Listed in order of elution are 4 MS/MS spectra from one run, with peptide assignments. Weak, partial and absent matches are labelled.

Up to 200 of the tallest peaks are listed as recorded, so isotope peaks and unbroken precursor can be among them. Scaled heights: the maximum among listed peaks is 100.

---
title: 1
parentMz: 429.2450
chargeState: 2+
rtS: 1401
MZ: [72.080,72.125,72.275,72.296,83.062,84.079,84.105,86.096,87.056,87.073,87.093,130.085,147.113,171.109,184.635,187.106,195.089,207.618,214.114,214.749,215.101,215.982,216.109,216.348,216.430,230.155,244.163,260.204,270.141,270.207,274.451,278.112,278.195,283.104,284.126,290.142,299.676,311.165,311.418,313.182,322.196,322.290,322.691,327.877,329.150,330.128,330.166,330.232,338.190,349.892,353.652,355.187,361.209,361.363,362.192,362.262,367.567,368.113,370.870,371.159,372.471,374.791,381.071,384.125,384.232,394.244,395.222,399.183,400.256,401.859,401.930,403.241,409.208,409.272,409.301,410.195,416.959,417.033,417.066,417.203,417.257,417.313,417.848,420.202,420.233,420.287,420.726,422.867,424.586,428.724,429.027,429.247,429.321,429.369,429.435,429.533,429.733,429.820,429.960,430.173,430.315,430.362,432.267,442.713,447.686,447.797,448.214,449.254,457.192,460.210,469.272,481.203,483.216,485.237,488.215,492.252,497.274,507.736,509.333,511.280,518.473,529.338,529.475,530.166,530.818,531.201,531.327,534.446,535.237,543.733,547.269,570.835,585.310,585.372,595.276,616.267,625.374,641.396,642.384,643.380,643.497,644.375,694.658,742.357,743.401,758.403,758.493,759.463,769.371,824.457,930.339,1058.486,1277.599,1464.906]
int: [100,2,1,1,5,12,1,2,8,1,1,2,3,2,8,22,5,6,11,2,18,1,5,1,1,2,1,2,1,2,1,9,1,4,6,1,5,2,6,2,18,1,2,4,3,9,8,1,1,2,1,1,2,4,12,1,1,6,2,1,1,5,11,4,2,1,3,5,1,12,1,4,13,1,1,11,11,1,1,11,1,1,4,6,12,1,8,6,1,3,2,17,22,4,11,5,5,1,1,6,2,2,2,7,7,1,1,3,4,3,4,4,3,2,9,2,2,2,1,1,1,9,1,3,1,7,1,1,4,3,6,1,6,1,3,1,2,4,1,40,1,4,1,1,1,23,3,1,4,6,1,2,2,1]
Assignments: none
Peptide call: unknown

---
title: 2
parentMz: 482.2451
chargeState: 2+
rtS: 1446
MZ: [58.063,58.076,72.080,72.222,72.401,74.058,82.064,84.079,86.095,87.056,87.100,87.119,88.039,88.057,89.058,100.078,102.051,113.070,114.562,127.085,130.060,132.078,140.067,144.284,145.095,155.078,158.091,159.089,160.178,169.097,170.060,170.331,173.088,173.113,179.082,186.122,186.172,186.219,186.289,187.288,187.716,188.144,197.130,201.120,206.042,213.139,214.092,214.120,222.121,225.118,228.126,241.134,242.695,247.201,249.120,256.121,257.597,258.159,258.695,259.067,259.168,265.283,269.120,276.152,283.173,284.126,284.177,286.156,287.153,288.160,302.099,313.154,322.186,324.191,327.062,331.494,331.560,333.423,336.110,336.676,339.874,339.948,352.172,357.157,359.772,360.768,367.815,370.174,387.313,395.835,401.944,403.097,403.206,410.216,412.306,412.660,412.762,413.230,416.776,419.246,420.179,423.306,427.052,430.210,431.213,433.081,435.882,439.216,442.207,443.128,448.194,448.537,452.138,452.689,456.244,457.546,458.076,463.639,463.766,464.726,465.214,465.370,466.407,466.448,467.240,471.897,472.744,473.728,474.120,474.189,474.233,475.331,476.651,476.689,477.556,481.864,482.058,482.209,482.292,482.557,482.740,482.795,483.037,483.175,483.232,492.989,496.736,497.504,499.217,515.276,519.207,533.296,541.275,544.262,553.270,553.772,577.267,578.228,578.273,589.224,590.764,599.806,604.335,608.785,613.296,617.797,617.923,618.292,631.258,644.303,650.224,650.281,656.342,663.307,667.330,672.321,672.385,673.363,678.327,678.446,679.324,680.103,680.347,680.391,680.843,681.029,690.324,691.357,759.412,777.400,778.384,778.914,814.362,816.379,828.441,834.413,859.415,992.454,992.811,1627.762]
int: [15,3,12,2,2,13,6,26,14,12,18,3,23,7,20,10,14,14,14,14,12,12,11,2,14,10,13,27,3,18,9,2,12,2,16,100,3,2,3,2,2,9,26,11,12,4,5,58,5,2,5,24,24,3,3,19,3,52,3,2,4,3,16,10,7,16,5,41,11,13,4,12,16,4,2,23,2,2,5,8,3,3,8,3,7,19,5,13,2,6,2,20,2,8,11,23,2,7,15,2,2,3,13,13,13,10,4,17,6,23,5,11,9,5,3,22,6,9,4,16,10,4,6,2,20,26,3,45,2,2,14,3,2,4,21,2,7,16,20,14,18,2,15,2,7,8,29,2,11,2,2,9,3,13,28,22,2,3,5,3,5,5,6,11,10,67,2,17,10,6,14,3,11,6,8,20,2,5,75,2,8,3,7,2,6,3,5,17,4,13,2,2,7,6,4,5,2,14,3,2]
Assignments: none
Peptide call: not identified

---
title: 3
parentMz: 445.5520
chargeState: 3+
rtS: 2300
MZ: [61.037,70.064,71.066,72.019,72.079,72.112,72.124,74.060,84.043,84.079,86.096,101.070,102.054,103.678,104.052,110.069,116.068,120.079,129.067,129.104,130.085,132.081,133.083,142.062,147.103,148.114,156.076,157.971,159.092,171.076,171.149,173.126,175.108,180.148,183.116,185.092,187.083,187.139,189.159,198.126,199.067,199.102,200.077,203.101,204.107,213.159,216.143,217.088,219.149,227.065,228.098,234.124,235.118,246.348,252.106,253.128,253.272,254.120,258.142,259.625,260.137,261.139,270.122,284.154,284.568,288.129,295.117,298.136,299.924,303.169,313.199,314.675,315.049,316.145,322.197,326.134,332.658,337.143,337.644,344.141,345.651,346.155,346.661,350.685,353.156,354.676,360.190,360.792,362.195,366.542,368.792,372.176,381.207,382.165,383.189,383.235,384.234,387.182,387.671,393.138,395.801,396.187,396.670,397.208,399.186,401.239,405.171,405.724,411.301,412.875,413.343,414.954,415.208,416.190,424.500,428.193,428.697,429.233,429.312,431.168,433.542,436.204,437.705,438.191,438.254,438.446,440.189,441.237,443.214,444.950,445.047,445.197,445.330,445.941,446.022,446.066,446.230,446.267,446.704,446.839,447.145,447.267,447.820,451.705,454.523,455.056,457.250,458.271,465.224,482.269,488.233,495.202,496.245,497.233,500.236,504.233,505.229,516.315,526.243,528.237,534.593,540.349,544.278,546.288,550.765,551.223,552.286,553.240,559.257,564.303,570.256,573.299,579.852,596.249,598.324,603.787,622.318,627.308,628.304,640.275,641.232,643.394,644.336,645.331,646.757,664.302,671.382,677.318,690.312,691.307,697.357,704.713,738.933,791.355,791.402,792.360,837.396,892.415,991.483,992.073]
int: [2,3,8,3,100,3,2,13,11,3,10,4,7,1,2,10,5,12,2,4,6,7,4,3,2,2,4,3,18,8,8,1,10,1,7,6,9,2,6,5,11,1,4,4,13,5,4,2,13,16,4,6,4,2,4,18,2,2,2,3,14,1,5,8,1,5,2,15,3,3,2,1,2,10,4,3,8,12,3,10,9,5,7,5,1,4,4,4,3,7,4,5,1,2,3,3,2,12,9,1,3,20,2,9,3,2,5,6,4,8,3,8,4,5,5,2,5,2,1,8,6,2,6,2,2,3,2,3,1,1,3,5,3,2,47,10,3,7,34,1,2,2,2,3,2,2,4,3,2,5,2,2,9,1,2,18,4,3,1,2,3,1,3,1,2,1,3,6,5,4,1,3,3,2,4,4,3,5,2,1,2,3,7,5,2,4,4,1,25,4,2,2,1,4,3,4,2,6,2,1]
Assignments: none
Peptide call: no peptide assigned

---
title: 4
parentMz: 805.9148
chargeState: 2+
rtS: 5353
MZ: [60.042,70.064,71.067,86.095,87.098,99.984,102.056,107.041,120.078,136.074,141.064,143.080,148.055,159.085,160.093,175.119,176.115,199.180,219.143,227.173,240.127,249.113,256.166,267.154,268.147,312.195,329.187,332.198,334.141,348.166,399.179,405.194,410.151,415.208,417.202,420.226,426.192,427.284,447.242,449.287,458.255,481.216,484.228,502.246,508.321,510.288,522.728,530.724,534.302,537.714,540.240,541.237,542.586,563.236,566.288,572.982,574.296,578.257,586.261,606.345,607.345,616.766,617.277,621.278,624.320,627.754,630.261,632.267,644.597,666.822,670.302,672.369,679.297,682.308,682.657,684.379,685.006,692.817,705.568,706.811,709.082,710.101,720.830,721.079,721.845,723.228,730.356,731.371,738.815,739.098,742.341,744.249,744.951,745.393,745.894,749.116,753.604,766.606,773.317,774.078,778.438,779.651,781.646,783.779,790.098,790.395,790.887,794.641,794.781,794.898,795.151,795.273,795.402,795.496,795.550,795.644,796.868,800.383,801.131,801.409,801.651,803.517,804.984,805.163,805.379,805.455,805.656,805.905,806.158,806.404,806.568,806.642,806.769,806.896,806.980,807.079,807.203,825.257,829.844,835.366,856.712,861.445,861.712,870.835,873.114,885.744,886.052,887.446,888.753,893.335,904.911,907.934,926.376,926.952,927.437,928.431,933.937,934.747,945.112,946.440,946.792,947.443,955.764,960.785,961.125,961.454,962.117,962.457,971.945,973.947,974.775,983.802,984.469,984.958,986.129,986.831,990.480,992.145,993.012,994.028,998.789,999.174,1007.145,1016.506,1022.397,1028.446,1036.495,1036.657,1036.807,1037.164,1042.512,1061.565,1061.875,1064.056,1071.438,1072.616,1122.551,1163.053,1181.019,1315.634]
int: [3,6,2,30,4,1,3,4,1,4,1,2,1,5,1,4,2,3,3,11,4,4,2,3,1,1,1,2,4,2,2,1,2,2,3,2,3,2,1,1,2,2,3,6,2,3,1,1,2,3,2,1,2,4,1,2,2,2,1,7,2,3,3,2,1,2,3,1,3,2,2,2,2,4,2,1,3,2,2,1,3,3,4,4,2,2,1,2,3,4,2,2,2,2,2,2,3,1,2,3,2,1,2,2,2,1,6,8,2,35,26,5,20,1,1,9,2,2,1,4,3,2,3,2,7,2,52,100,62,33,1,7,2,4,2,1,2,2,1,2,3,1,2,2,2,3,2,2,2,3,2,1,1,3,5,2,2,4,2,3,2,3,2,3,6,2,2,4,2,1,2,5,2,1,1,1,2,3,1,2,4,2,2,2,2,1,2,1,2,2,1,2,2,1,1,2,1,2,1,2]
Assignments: none
Peptide call: unidentified

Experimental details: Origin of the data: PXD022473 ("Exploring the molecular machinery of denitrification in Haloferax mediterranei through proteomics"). Sample origin: Haloferax mediterranei ATCC 33500. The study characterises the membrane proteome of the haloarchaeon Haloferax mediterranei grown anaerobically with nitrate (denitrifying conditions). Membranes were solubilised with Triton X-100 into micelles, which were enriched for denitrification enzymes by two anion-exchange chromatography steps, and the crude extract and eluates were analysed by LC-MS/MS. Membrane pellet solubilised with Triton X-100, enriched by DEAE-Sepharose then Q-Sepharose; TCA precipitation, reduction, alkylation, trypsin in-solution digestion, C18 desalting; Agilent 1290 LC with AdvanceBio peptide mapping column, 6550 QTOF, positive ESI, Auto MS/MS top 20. Conditions of this sample: strain: R-4 (ATCC 33500); material: membrane fraction (detergent micelles); genotype: wild type; treatment: anaerobic with 50 mM nitrate (denitrifying); time: 6 days anaerobic incubation; medium: 20% salt water with 0.5% yeast extract; extract: Triton X-100 solubilised membrane proteins; method: reversed-phase peptide LC, positive ESI QTOF, Auto MS/MS. The protease here was trypsin. Acquired with CID fragmentation.